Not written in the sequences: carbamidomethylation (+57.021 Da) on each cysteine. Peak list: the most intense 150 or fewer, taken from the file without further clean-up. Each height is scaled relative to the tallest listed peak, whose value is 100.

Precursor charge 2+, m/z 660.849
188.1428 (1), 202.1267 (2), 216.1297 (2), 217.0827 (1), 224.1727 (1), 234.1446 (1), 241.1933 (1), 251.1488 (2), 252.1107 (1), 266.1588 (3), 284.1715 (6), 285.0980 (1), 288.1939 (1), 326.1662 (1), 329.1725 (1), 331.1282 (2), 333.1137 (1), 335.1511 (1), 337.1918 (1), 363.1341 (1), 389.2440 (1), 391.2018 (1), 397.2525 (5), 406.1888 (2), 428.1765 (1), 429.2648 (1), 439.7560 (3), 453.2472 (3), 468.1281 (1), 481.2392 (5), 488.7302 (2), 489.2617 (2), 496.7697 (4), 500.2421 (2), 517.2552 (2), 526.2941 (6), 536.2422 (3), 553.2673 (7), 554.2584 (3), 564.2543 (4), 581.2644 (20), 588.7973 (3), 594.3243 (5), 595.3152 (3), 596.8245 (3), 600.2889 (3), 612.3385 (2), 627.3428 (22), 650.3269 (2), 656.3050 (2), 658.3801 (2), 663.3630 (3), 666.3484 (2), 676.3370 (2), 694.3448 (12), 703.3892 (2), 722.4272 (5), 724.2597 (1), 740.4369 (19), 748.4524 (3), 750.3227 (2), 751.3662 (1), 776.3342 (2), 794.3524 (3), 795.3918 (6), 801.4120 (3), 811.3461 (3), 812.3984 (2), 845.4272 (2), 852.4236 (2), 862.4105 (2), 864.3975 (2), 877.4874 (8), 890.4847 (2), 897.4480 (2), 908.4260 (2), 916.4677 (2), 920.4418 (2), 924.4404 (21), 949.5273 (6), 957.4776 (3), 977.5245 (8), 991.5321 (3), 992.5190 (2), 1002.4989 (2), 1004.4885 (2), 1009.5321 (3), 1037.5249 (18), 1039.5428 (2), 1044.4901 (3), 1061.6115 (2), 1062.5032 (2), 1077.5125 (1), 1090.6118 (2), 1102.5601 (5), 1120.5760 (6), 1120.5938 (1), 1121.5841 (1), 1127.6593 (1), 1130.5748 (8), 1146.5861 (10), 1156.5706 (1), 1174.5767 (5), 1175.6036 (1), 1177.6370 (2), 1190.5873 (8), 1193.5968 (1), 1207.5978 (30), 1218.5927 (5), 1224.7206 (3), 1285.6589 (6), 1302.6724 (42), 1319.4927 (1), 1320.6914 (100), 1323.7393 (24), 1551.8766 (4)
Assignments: y_2 +HK at 284.1715, y_3 +L at 397.2525, y_4 +E at 526.2941, y_5 +T at 627.3428, y_6 +L at 740.4369, y_7 +H at 877.4874, y_8 +N at 991.5321, y_9 +E at 1120.5760, y_10 +S at 1207.5978, b_5 at 581.2644, b_6 +L at 694.3448, b_7 +T at 795.3918, b_8 +E at 924.4404, b_9 +L at 1037.5249, b_10 +H at 1174.5767, y_2-18 at 266.1588, y_6-18 at 722.4272, y_9-18 at 1102.5601, y_10-17 at 1190.5873, b_6-18 at 676.3370, b_10-18 at 1156.5706, a_5 at 553.2673, a_9 at 1009.5321, a_10 at 1146.5861, p at 1320.6914, int. HLTE at 481.2392, y_9 13C at 1121.5841
Best candidate: LSENHLTELHK (99%)
Bonds covered: 10 of 10
Protein: Leucine rich repeat containing 37 (Lrrc37, A2A9H6)
Organism: Mus musculus
Measured neutral mass: 1319.683 Da
Cleavage: one end was not made by the enzyme

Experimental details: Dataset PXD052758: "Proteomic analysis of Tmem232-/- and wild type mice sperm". The sample analysed here came from Mus musculus. The peptides come from proteins digested with trypsin. The spectra were recorded on timsTOF Pro. Fragment peaks have been charge-reduced to 1+ wherever their charge could be determined.